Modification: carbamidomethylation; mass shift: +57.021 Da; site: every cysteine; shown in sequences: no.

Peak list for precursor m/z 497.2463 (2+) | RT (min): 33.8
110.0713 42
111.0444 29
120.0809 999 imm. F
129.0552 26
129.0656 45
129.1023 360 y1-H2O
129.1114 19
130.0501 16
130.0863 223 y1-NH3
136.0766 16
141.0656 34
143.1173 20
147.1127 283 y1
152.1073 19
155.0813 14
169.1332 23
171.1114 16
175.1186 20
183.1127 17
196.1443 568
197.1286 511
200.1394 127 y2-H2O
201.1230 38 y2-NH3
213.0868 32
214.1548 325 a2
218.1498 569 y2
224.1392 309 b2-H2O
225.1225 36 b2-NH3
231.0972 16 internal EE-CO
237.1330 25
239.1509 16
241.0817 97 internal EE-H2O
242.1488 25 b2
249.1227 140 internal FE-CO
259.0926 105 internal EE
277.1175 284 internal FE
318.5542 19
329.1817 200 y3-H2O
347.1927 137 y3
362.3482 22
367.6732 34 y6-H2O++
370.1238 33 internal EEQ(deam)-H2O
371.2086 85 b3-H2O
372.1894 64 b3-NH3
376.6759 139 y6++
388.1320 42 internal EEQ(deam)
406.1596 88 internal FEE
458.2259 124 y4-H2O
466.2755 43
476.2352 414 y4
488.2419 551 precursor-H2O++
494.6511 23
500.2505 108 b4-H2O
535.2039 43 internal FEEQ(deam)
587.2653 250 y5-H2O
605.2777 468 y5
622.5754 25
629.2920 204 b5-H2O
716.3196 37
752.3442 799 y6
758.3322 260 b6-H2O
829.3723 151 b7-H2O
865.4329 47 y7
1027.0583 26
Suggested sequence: QLFEEQ(deam)AK (99%)
PTMs: deamidation on Q6
Elemental formula: C44H68N10O16
Mass error: -3.4 ppm
Explained intensity: 83%
Bonds covered: 7 of 7
Residues whose order the peaks leave open: none

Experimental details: Derived from Homo sapiens. Enzymatic digestion was performed using trypsin. Note that fragmentation was by HCD.